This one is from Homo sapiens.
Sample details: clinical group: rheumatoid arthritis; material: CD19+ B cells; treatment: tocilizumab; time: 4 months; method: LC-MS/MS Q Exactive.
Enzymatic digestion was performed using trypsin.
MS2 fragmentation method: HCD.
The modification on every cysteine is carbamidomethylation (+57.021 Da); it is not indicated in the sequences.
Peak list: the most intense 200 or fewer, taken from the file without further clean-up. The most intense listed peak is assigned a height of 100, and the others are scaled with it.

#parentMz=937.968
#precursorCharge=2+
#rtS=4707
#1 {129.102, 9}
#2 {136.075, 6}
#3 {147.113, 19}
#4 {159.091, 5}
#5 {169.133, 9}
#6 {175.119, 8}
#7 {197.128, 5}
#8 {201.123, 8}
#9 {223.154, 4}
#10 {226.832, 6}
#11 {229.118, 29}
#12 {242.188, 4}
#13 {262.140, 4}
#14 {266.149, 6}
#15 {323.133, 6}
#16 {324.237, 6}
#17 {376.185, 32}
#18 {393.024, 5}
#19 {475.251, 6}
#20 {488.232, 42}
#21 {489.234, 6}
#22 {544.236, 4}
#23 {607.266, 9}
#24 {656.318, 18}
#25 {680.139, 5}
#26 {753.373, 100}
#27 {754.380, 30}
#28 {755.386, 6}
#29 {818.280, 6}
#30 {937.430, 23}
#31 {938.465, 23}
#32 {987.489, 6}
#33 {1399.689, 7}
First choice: DLFVANVQSFPPAPEDK selected as M+1
Conf.: very likely
Close rivals: nothing close
Modifications: none; Formula: C86H128N20O27; Theoretical neutral mass: 1872.9258 Da; Matched intensity: 71%; Bond coverage: 9 of 16; Organism: Homo sapiens; Order not shown by the fragments: D1-L2, A5-Q8, S9-F10, P12-A13, P14-E15
Peak identities:
129.102  y1-H2O
147.113  y1
201.123  a2
229.118  b2
262.140  y2
266.149  internal-PPA
376.185  b3
475.251  b4
488.232  y4
489.234  y4 M+1
656.318  y6
753.373  y7
754.380  y7 M+1
755.386  y7 M+2
987.489  y9
1399.689  y13